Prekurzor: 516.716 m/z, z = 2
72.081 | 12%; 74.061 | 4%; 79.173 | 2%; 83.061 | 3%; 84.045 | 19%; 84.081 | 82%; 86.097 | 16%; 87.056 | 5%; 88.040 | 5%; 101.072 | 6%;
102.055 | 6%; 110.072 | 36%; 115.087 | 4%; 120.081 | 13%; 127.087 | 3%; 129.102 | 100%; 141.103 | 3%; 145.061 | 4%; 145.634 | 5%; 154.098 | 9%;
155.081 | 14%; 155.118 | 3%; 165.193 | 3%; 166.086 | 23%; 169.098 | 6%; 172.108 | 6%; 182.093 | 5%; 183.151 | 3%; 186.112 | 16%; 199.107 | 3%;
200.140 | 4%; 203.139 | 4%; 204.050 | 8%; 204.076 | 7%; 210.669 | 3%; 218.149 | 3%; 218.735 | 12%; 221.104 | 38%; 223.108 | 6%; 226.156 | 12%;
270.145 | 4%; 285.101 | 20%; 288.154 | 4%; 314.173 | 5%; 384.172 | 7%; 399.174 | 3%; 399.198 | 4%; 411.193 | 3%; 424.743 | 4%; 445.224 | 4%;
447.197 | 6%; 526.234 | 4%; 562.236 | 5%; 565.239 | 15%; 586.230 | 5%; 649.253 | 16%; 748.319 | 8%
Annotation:
| m/z | ion |
|---|---|
| 166.086 | y1 |
| 223.108 | y2 |
| 447.197 | y4 |
| 562.236 | y5 |
| 649.253 | y6 |
| 748.319 | y7 |
| 285.101 | b2 |
| 384.172 | b3 |
| 586.230 | b5 |
| 221.104 | b2-CH4SO |
| 72.081 | imm V |
| 88.040 | imm D |
| 110.072 | imm H |
| 120.081 | imm F |
Top hit: M[Oxidation]HVSDHSGF, 99%
PTMs: oxidation on M1
Explained intensity: 31%
Backbone bonds with an ion: 6 of 8
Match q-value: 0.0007
Organism: Homo sapiens

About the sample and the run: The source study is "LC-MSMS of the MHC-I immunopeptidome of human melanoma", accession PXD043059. Organism(s): Homo sapiens. Conditions of this sample: extract: MHC class I immunoprecipitated peptides. Digestion enzyme: none used. The measurements were made on orbitrap.